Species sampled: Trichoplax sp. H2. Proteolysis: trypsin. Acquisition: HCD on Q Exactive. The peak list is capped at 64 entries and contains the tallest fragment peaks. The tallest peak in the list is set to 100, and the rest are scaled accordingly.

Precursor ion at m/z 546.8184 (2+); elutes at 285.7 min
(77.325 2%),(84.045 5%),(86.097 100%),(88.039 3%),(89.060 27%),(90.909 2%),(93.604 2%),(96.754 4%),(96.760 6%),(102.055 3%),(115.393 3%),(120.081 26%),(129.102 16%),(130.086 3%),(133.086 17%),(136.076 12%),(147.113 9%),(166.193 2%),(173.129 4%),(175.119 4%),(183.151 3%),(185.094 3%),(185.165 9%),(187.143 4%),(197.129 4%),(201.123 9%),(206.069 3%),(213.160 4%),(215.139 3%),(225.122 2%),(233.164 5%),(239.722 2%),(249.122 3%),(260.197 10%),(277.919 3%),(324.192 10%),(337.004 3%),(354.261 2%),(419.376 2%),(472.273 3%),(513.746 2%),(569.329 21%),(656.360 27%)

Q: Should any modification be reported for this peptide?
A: Yes, namely cyclisation to pyroglutamate on the N-terminus.

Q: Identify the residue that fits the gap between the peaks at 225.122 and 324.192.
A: Spacing 99.070 -> valine (V), residue mass 99.068.

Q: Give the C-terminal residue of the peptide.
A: Lysine, K.

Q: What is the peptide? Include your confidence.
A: [Gln->pyro-Glu]-QIVISPPDIK
Certainty: near certain

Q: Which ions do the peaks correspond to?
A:
  84.045 a(1)
  86.097 L/I immonium
  88.039 D immonium
  129.102 y(1)-H2O
  130.086 y(1)-NH3
  147.113 y(1)
  173.129 internal IS-CO
  185.094 internal SP
  185.165 internal IV-CO
  197.129 a(2)
  201.123 internal IS
  213.160 internal IV
  225.122 b(2)
  260.197 y(2)
  324.192 b(3)
  472.273 y(4)
  569.329 y(5)
  656.360 y(6)

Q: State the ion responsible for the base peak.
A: At m/z 86.097 the ion is L/I immonium, which denotes the immonium ion of leucine or isoleucine.

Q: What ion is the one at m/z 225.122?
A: m/z 225.122, ion b(2), the first 2 residues (QI), charge 1+.

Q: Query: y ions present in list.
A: y1, y2, y4, y5 and y6.